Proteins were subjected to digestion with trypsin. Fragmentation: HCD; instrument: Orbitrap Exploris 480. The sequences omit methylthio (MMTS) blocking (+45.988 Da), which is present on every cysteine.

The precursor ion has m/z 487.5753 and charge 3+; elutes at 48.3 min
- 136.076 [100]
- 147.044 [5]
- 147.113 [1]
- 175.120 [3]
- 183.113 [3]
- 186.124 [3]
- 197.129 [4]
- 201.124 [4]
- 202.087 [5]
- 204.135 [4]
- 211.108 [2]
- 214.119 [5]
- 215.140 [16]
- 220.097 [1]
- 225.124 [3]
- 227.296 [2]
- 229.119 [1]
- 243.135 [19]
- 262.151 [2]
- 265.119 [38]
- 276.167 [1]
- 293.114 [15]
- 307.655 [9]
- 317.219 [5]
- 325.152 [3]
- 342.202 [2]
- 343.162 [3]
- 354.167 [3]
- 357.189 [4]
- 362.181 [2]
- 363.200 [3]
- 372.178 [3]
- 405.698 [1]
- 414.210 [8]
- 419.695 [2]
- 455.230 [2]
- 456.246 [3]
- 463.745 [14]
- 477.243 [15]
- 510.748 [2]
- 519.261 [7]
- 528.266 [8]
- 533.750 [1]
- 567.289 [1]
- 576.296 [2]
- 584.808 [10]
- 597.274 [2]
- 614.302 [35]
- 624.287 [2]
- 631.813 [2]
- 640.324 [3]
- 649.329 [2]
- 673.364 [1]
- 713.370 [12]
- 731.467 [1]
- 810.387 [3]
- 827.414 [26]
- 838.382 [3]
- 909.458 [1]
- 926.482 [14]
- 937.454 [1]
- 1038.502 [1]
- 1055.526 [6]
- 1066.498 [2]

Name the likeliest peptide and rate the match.
YELEVNVHNTSR (prob. 99%)

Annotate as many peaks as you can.
136.076 imm(Y); 175.120 y1; 186.124 internal-VN-28; 201.124 internal-EV-28; 211.108 internal-EV-18; 214.119 internal-VN; 215.140 internal-EL-28; 225.124 internal-EL-18; 229.119 internal-EV; 243.135 internal-EL; 262.151 y2; 265.119 a2; 293.114 b2; 307.655 y5^2; 325.152 internal-EVN-18; 342.202 internal-LEV; 343.162 internal-EVN; 354.167 internal-ELE-18; 357.189 y6^2; 363.200 y3; 372.178 internal-ELE; 405.698 y7-17^2; 414.210 y7^2; 455.230 y8-17^2; 456.246 internal-LEVN; 463.745 y8^2; 477.243 y4; 519.261 y9-18^2; 528.266 y9^2; 576.296 y10-17^2; 584.808 y10^2; 597.274 y5-17; 614.302 y5; 640.324 y11-18^2; 649.329 y11^2; 713.370 y6; 810.387 y7-17; 827.414 y7; 909.458 y8-17; 926.482 y8; 1038.502 y9-17; 1055.526 y9

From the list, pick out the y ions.
y1, y2, y3, y4, y5, y6, y7, y8, y9, y10 and y11.

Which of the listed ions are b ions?
b2.

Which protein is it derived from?
Mannosylglycoprotein endo-beta-mannosidase (EBM, Q75W54), residues 814 to 825; number of other genes with the same peptide: 2.

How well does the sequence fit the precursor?
The error is -1.0 ppm relative to the theoretical m/z of 487.5758.